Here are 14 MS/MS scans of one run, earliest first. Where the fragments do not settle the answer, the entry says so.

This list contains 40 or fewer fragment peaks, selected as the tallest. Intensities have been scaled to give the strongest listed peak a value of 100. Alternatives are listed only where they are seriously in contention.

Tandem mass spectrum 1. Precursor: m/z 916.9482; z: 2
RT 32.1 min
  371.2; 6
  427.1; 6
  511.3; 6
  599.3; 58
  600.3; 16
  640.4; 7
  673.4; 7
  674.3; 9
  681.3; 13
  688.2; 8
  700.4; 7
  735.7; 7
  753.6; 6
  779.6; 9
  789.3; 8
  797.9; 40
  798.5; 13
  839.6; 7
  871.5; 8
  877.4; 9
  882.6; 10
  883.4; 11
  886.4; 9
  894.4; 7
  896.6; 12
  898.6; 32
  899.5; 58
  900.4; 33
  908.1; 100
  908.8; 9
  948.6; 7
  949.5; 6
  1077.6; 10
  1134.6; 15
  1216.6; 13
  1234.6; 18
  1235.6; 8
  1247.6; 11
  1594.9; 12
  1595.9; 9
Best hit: HTPHLLGEAYN[Deamidated]WHTR 0.99
PTMs: deamidation on N11
Share of listed intensity explained: 57%
Bonds covered: 8 of 14
Measured neutral mass: 1831.882 Da
Order not fixed by the main ion series: H1-T2, P3-L5, Y10-N11, W12-H13, T14-R15
Peak identities:
y_4+ 599.3
y_4+ M+1 600.3
b_6-H2O+ or y_11++ 681.3
b_13++ 779.6
y_13++ 797.9
y_14-H2O++ 839.6
y_6+ 877.4
prec-H2O++ 908.1
prec-NH3++ 908.8
y_7+ 948.6
y_8+ 1077.6
y_9+ 1134.6
b_11-H2O+ 1216.6
b_11+ 1234.6
b_11+ M+1 1235.6
y_10+ 1247.6
y_13+ 1594.9
y_13+ M+1 1595.9

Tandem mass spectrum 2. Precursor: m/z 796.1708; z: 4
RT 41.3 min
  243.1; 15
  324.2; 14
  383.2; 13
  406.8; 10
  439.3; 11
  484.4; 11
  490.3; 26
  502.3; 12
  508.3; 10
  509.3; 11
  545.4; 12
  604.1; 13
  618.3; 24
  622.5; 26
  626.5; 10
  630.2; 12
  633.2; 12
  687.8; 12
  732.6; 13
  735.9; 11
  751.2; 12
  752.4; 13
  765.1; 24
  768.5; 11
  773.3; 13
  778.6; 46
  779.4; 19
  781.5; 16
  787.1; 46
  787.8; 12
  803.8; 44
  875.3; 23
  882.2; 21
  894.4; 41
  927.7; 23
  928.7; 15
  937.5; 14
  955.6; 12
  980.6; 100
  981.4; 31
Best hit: IESATGVDPQLRPSTKPQFGHFQSNVALR as its M+1 isotope 0.55; else something else 0.45
Measured neutral mass: 3180.654 Da (M+1 peak)
Peak identities:
b_2+ 243.1
b_4-H2O+ 383.2
b_5+ 502.3
b_8+ 773.3
y_7+ 787.1
y_21+++ 803.8
y_25+++ 927.7
y_27+++ or b_10-H2O+ 980.6

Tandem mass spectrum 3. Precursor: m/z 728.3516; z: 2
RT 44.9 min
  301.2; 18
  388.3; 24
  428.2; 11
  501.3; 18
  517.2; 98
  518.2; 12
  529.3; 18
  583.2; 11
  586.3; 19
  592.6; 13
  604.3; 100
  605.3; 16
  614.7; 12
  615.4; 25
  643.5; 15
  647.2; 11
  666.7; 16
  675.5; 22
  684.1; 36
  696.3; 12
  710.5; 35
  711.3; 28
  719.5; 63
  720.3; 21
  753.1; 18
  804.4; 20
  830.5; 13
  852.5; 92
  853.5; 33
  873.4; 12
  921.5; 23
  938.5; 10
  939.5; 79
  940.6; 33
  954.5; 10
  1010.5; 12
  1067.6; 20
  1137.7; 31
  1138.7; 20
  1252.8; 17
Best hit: GLSGMHLGVSPTN[Deamidated]NA 0.70; else GLSGMHLGVSPTNN[Deamidated]A 0.25
The fragments leave the site open.
Measured neutral mass: 1454.689 Da
Peak identities under the best match:
y_3-H2O+ 301.2
b_5-H2O+ 428.2
y_5+ 517.2
y_5+ M+1 518.2
b_6+ 583.2
y_6-H2O+ 586.3
y_6+ 604.3
y_6+ M+1 605.3
y_13++ 643.5
b_14++ 684.1
b_7+ 696.3
prec-H2O++ 719.5
b_9+ 852.5
b_9+ M+1 853.5
y_9+ 873.4
b_10-H2O+ 921.5
b_10+ 939.5
b_10+ M+1 940.6
y_10+ 1010.5
b_12+ 1137.7
b_12+ M+1 1138.7
b_13+ 1252.8

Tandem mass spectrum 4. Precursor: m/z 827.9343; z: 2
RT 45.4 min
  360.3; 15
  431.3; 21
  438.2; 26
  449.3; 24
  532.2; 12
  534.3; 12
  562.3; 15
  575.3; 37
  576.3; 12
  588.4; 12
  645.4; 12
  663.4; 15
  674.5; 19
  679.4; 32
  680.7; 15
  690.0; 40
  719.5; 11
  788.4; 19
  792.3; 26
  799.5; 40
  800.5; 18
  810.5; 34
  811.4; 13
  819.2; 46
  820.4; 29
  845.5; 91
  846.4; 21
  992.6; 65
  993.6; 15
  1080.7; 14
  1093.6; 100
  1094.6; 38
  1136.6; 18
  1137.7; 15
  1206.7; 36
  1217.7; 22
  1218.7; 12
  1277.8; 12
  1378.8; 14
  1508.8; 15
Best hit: YITALTFGNVHGAYK 0.99
PTMs: none
Share of listed intensity explained: 78%
Bonds covered: 11 of 14
Measured neutral mass: 1653.854 Da
Order not fixed by the main ion series: Y1-I2, G12-Y14
Peak identities:
b_3-H2O+ 360.3
b_4-H2O+ 431.3
y_4+ 438.2
b_4+ 449.3
a_5+ 534.3
b_5+ 562.3
y_5+ 575.3
y_5+ M+1 576.3
b_6-H2O+ 645.4
b_6+ 663.4
y_6+ 674.5
y_13++ 690.0
y_7+ 788.4
b_7+ 810.5
b_7+ M+1 811.4
prec-H2O++ 819.2
y_8+ 845.5
y_8+ M+1 846.4
y_9+ 992.6
y_9+ M+1 993.6
b_10+ 1080.7
y_10+ 1093.6
y_10+ M+1 1094.6
y_11+ 1206.7
b_11+ 1217.7
b_11+ M+1 1218.7
y_12+ 1277.8
y_13+ 1378.8
b_14+ 1508.8

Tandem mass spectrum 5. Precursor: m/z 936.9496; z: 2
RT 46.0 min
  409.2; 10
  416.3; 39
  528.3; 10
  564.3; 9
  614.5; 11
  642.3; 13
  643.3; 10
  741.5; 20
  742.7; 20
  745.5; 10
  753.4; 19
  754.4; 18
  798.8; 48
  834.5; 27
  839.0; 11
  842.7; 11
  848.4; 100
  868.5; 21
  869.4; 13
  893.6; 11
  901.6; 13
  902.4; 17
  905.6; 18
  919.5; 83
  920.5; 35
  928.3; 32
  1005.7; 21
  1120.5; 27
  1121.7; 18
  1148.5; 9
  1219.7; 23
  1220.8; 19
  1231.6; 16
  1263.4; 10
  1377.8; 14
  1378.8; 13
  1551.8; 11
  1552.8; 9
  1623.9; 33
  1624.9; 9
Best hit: IHASSSAVDTYVNHLVC[Carbamidomethyl] 0.99
PTMs: carbamidomethylation on C17
Share of listed intensity explained: 41%
Bonds covered: 10 of 16
Measured neutral mass: 1871.885 Da
Order not fixed by the main ion series: I1-A3, S6-A7, T10-Y11, H14-L15, V16-C17
Peak identities:
b_4+ 409.2
y_4+ 528.3
y_5+ 642.3
y_6+ 741.5
b_8+ 753.4
b_15++ 798.8
b_9+ 868.5
b_9+ M+1 869.4
prec-H2O++ 928.3
y_8+ 1005.7
y_9+ 1120.5
y_9+ M+1 1121.7
y_10+ 1219.7
y_10+ M+1 1220.8
b_12+ 1231.6
y_12+ 1377.8
y_12+ M+1 1378.8
y_14+ 1551.8
y_14+ M+1 1552.8

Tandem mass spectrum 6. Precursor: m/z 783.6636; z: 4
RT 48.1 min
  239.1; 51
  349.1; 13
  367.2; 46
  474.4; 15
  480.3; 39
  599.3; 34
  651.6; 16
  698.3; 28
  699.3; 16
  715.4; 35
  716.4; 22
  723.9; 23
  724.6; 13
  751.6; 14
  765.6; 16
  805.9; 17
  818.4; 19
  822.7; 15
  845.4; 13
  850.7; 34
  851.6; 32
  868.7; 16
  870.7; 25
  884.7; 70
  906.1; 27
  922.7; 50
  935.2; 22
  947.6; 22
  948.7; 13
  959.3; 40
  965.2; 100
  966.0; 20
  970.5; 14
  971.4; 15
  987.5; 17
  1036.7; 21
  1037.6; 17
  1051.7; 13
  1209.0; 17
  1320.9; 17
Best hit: THQLPDALAIMAEHRPPSTPVAVVSHAER as its M+1 isotope 0.90
PTMs: none
Share of listed intensity explained: 51%
Bonds covered: 10 of 28
Measured neutral mass: 3130.625 Da (M+1 peak)
Order not fixed by the main ion series: T1-H2, P5-A9, I10-M11, H14-R15, P16-V23, S25-R29
Peak identities:
b_2+ 239.1
b_3-H2O+ 349.1
b_3+ 367.2
b_9++ 474.4
b_4+ 480.3
y_5+ 599.3
y_6+ 698.3
y_6+ M+1 699.3
y_14++ 723.9
y_16++ 870.7
y_25+++ 884.7
y_17++ 935.2
b_9+ 947.6
b_9+ M+1 948.7
y_27+++ 965.2
y_18++ 970.5

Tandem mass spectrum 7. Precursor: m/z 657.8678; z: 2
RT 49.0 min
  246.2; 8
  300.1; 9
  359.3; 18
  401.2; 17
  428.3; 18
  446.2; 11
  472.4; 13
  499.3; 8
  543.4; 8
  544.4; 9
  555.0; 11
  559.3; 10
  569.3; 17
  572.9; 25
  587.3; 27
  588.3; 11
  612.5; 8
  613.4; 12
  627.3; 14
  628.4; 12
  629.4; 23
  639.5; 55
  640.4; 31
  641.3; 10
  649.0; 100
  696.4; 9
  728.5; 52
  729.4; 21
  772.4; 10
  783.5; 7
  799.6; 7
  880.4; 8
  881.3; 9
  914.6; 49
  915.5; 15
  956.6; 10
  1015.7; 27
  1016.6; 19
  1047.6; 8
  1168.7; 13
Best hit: GIETN[Deamidated]AANALLVK 0.98
PTMs: deamidation on N5
Share of listed intensity explained: 69%
Bonds covered: 11 of 12
Measured neutral mass: 1313.721 Da
Order not fixed by the main ion series: A7-N8
Peak identities:
y_2+ 246.2
b_3+ 300.1
y_3+ 359.3
b_4+ 401.2
y_4+ 472.4
b_5-NH3+ or y_10-H2O++ 499.3
y_5+ 543.4
a_6+ 559.3
b_6-H2O+ 569.3
y_11++ 572.9
b_6+ 587.3
b_6+ M+1 588.3
y_12++ 629.4
prec-H2O++ 649.0
y_7+ 728.5
y_7+ M+1 729.4
b_8+ 772.4
y_8+ 799.6
y_9+ 914.6
y_9+ M+1 915.5
b_10+ 956.6
y_10+ 1015.7
y_10+ M+1 1016.6
b_12+ 1168.7

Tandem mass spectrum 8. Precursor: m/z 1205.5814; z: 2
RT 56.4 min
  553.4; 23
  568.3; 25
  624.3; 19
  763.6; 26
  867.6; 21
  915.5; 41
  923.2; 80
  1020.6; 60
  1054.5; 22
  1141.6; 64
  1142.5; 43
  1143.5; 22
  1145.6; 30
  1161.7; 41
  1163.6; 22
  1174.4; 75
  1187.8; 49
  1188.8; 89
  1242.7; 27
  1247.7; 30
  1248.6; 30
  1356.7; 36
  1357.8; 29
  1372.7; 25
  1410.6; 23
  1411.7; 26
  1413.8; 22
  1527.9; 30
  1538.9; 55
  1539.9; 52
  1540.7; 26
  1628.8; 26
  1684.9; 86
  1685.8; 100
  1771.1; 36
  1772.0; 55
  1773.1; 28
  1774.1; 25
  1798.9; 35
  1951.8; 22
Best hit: EAGGITQTIGAYQVDTEVDGQTR as its M+1 isotope 0.35; else EAGGITQ[Deamidated]TIGAYQVDTEVDGQTR 0.20; else something else 0.45
Measured neutral mass: 2409.148 Da (M+1 peak)
Peak identities under the best match:
y_11++ 624.3
y_9+ 1020.6
y_11+ 1247.7
b_14-NH3+ 1372.7
y_12+ 1410.6
y_14+ 1538.9
y_14+ M+1 1539.9

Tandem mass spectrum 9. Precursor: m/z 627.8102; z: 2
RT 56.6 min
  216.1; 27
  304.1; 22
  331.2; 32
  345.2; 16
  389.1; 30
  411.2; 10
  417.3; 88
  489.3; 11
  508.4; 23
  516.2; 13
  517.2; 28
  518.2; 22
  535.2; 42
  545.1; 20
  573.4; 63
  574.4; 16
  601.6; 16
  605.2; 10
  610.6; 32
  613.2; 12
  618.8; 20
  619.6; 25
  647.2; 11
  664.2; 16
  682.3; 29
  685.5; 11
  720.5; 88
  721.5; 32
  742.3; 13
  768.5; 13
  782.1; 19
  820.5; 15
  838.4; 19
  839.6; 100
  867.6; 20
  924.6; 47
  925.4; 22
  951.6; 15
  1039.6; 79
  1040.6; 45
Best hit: SQN[Deamidated]GFFGVIER 0.99
PTMs: deamidation on N3
Share of listed intensity explained: 65%
Bonds covered: 8 of 10
Measured neutral mass: 1253.606 Da
Order not fixed by the main ion series: S1-Q2, E10-R11
Peak identities:
b_2+ 216.1
y_2+ 304.1
b_3+ 331.2
y_3+ 417.3
y_4+ 516.2
b_5-H2O+ 517.2
b_5+ 535.2
y_5+ 573.4
y_5+ M+1 574.4
prec-H2O++ 618.8
b_6-H2O+ 664.2
b_6+ 682.3
y_6+ 720.5
y_6+ M+1 721.5
b_8+ 838.4
y_7+ 867.6
y_8+ 924.6
y_8+ M+1 925.4
b_9+ 951.6
y_9+ 1039.6
y_9+ M+1 1040.6

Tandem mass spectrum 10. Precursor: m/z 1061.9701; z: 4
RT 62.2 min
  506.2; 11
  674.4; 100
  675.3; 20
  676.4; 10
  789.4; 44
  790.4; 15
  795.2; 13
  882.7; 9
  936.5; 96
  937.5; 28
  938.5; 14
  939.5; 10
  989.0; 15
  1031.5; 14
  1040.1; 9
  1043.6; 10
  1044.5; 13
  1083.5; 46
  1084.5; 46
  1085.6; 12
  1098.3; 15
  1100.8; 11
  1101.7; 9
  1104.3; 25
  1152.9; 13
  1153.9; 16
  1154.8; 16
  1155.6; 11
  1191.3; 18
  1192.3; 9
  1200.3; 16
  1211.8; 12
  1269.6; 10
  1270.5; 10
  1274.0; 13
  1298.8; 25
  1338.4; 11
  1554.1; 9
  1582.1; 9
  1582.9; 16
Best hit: ATFMPKPFSQ[Deamidated]C[Carbamidomethyl]PGSGMHTHVSLFEGDENAFFDPSDEAR 0.30; else ATFMPKPFSQC[Carbamidomethyl]PGSGMHTHVSLFEGDEN[Deamidated]AFFDPSDEAR 0.20; else ATFMPKPFSQC[Carbamidomethyl]PGSGMHTHVSLFEGDENAFFDPSDEAR as its M+1 isotope 0.15; else something else 0.35
Measured neutral mass: 4243.851 Da
Peak identities under the best match:
y_6+ 674.4
y_6+ M+1 675.3
y_7+ 789.4
y_7+ M+1 790.4
y_8+ 936.5
y_8+ M+1 937.5
y_9+ 1083.5
b_20++ 1100.8
b_23++ 1274.0
b_29++ 1582.1

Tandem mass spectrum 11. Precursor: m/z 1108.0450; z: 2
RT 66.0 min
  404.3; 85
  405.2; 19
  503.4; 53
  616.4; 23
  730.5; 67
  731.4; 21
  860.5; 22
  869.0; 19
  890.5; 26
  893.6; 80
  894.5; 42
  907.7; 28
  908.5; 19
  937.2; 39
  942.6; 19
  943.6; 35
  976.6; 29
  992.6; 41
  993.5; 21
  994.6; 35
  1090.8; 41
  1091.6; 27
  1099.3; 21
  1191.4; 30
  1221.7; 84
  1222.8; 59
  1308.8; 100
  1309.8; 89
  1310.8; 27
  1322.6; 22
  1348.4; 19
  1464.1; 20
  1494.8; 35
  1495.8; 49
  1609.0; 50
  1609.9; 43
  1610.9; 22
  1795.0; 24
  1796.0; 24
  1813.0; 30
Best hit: YTTIQNWSNN[Deamidated]VYNLVTQR 0.55; else YTTIQNWSN[Deamidated]NVYNLVTQR 0.40
The fragments leave the site open.
Measured neutral mass: 2214.075 Da
Peak identities under the best match:
y_3+ 404.3
y_3+ M+1 405.2
y_4+ 503.4
y_5+ 616.4
y_6+ 730.5
y_6+ M+1 731.4
y_14++ 869.0
b_7-NH3+ 890.5
y_7+ 893.6
y_7+ M+1 894.5
b_7+ 907.7
b_7+ M+1 908.5
b_8-H2O+ 976.6
y_8+ 992.6
y_8+ M+1 993.5
b_8+ 994.6
prec-H2O++ 1099.3
y_10+ 1221.7
y_10+ M+1 1222.8
y_11+ 1308.8
y_11+ M+1 1309.8
b_11+ 1322.6
y_12+ 1494.8
y_13+ 1609.0
y_13+ M+1 1609.9
b_15-NH3+ 1795.0
b_15-NH3+ M+1 1796.0

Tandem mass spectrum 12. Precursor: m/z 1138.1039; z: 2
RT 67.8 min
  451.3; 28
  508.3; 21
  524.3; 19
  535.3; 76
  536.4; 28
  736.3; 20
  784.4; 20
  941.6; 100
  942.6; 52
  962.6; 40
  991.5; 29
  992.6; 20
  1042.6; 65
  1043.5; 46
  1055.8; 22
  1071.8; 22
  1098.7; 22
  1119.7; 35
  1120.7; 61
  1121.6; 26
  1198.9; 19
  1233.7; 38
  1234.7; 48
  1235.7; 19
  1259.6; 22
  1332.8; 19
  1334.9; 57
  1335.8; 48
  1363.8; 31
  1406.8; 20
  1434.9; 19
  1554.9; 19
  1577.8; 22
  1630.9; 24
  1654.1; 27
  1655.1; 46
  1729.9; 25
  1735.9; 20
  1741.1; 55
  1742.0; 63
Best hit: KDAGYPPLVTPSSQIVGTQAVF 0.90
PTMs: none
Share of listed intensity explained: 53%
Bonds covered: 7 of 21
Measured neutral mass: 2274.193 Da
Order not fixed by the main ion series: K1-Y5, P6-V9, P11-S13, Q14-I15, G17-V21
Peak identities:
b_5+ 535.3
b_5+ M+1 536.4
b_9+ 941.6
b_9+ M+1 942.6
y_9+ 962.6
b_10+ 1042.6
b_10+ M+1 1043.5
b_21++ 1055.8
y_12+ 1233.7
y_13+ 1334.9
y_13+ M+1 1335.8
b_15+ 1554.9
b_16+ 1654.1
y_17+ 1741.1
y_17+ M+1 1742.0

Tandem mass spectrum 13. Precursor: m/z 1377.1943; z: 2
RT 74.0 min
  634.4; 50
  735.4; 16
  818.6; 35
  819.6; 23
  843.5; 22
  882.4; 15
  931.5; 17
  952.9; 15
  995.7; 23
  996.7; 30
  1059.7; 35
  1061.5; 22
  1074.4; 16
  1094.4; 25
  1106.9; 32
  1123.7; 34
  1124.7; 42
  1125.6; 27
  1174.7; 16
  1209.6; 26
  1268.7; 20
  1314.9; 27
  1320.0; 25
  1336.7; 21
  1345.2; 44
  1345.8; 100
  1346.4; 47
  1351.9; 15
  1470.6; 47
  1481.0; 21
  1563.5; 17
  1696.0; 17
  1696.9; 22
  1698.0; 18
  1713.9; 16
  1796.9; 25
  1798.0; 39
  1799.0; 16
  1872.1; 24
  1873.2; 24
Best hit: DVVIDMGLLTSEQ[Deamidated]LDKIM[Oxidation]TPQSFR 0.95
PTMs: deamidation on Q13 and oxidation on M18
Share of listed intensity explained: 36%
Bonds covered: 12 of 23
Measured neutral mass: 2752.374 Da
Order not fixed by the main ion series: V2-D5, M6-L8, S11-E12, L14-D15, P20-R24
Peak identities:
y_5+ 634.4
y_6+ 735.4
b_8+ 843.5
y_7+ 882.4
y_8+ 995.7
y_19++ 1106.9
y_9+ 1123.7
y_23++ 1320.0
y_11+ 1351.9
y_12+ 1481.0
y_14+ 1696.9
y_14+ M+1 1698.0
y_15+ 1798.0
y_15+ M+1 1799.0
b_17+ 1872.1
b_17+ M+1 1873.2

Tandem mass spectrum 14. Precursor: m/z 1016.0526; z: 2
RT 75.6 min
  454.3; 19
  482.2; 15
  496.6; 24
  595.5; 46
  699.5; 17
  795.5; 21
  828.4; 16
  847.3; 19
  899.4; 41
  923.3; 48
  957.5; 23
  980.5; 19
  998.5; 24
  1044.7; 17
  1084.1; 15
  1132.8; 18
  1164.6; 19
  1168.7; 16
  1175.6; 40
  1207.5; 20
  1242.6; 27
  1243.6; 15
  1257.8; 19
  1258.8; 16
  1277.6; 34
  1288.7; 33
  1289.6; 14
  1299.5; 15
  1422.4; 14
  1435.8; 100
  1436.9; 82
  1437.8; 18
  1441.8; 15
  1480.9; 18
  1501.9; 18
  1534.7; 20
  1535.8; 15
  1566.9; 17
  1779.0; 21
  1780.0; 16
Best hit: LGVLLVPDTDYDGDLLGVR as its M+1 isotope 0.40; else something else 0.60
Measured neutral mass: 2030.091 Da (M+1 peak)
Peak identities:
b_5+ 496.6
b_6+ 595.5
b_11-H2O+ 1168.7
y_13+ 1435.8
y_13+ M+1 1436.9
y_14+ 1534.7
y_14+ M+1 1535.8

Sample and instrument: Material from Cutibacterium granulosum DSM 20700 was analysed. The digesting enzyme was trypsin. The measurements used Orbitrap Fusion Lumos as the mass spectrometer and CID for fragmentation. Low-resolution MS/MS; allow 0.5 m/z on fragment masses.